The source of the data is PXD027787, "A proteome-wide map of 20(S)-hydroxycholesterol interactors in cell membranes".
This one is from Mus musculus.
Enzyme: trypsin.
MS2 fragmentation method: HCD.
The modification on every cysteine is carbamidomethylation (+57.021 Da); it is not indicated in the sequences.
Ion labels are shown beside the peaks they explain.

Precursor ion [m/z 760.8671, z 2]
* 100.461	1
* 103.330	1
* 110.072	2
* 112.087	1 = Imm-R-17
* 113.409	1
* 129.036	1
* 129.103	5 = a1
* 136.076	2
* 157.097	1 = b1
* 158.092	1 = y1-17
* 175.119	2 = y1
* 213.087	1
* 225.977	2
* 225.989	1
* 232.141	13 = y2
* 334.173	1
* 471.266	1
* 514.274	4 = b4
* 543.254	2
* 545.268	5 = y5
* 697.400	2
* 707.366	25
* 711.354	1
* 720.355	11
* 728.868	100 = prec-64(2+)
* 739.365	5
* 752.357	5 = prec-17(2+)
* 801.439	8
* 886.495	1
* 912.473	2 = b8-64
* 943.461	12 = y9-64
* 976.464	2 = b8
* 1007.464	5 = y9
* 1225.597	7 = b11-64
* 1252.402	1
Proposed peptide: (carb)-LSNRPAFM(ox)PSEGR
Chance of being right: 0.40